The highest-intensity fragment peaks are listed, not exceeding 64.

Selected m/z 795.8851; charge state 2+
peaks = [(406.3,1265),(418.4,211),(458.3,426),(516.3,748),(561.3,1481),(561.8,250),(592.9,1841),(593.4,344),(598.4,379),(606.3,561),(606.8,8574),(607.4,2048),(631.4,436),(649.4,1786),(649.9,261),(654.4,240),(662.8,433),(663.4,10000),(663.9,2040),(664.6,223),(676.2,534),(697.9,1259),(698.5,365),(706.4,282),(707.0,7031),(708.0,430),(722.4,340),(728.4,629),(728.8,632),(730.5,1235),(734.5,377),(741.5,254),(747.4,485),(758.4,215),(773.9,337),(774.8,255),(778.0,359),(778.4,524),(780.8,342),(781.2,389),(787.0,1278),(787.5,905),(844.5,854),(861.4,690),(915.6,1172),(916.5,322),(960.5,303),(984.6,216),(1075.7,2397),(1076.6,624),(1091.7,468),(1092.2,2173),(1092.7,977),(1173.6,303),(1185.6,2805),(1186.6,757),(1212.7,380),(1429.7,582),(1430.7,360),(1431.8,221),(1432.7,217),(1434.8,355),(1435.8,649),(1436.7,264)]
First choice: [TMTpro]-TPGAVNAC[Carbamidomethyl]HISC[Carbamidomethyl] (confidence 0.99)
Error: -3.7 ppm; Share of listed intensity explained: 63%; Taxon: Macaca mulatta; Neutral mass: 1589.756 Da; Cleavage: one end was not made by the enzyme
Ion assignments:
b10²⁺: 663.4
b9²⁺: 606.8
b11²⁺: 707.0
y11: 1185.6
b8: 1075.7
prec-H2O²⁺: 787.0
b1: 406.3
b11-H2O²⁺: 697.9
b5: 730.5
b7: 915.6
b6: 844.5
y11 isotope: 1186.6
y4: 516.3
y7: 861.4
b8 isotope: 1076.6
y5: 676.2
y6: 747.4
b4: 631.4
b9: 1212.7
y11²⁺: 593.4
b7 isotope: 916.5
y8: 960.5

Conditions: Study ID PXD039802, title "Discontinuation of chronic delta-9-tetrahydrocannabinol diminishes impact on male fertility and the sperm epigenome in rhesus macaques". Derived from Macaca mulatta. Seminal fluid proteins digested on S-Trap micro with trypsin, labelled with TMTpro 18-plex in two plexes with pooled references; 2D reversed-phase fractionation (20 fractions), 140-min LC, Orbitrap Fusion SPS-MS3. The sample: run type: fraction series; material: seminal fluid; mixed conditions: pre-THC, moderate THC, heavy THC and post-discontinuation samples plus pooled reference. Digested with trypsin. Instrument: Orbitrap Fusion. Fragments were measured at unit resolution, so match them within 0.5 m/z.